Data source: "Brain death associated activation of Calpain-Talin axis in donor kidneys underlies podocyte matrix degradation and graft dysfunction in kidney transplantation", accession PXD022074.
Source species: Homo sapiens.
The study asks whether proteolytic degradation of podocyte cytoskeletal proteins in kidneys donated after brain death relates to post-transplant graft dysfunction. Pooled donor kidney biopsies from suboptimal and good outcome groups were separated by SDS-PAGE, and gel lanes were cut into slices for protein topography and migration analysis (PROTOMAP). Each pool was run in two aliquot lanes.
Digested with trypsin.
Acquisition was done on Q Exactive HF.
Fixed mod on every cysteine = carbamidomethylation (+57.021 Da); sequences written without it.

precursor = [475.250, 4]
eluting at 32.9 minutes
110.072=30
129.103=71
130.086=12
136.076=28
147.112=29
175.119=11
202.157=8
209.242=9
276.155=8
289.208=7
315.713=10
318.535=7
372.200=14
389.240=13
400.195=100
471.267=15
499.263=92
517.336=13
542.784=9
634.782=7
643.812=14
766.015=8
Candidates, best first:
* RGGEVLDSSHDDIKLEK: 90%
Modified residues: none; Elemental formula: C79H132N24O30; Theoretical neutral mass: 1896.9541 Da; Intensity explained: 85%; Protein: ATP-dependent clpX-like chaperone, mitochondrial (CLPX, O76031); Species: Homo sapiens
Peak labels:
110.072,imm. H
129.103,y1-H2O
130.086,y1-NH3
147.112,y1
276.155,y2
315.713,y5^2+
372.200,a4
389.240,y3
400.195,b4
471.267,a5
499.263,b5
517.336,y4
542.784,y9^2+
634.782,b12^2+
643.812,y11^2+